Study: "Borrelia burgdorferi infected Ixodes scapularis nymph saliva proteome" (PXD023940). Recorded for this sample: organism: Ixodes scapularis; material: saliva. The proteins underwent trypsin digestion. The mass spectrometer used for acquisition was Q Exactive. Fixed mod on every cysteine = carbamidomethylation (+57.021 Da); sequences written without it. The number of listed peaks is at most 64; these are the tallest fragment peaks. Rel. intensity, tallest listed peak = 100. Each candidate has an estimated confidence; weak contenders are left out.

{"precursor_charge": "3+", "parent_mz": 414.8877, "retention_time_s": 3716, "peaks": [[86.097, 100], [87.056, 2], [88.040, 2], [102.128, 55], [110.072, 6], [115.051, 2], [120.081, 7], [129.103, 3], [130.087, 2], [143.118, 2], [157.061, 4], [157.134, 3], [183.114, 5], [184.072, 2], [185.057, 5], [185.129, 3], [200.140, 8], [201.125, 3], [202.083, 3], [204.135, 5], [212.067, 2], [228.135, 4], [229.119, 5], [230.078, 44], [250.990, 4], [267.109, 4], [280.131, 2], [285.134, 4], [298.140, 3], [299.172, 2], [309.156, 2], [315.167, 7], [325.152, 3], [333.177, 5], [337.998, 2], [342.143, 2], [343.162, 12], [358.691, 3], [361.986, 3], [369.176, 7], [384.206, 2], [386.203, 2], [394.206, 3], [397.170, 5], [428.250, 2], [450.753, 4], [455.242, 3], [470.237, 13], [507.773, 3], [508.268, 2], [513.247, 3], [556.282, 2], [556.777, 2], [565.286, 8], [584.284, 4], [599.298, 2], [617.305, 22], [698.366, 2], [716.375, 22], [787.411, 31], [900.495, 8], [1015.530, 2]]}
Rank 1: LNN(+0.98)LAVFHEGK [55%]; LN(+0.98)NLAVFHEGK [40%]
Fragment assignments (first sequence):
- imm L/I, 86.097
- imm N, 87.056
- imm H, 110.072
- imm F, 120.081
- y1-H2O, 129.103
- y1-NH3, 130.087
- int LA-CO, 157.134
- int LA, 185.129
- a2, 200.140
- int N(+0.98)L-CO, 201.125
- int NN(+0.98)-CO, 202.083
- y2, 204.135
- b2, 228.135
- int N(+0.98)L, 229.119
- int NN(+0.98), 230.078
- int HE, 267.109
- int FH, 285.134
- y5²⁺, 309.156
- a3, 315.167
- b3-H2O, 325.152
- y3, 333.177
- b3, 343.162
- y6²⁺, 358.691
- int VFH, 384.206
- y7²⁺, 394.206
- y8²⁺, 450.753
- int AVFH, 455.242
- y4, 470.237
- y9²⁺, 508.268
- int VFHE, 513.247
- y10-H2O²⁺, 556.282
- y10-NH3²⁺, 556.777
- y10²⁺, 565.286
- y5-H2O, 599.298
- y5, 617.305
- y6-H2O, 698.366
- y6, 716.375
- y7, 787.411
- y8, 900.495
- y9, 1015.530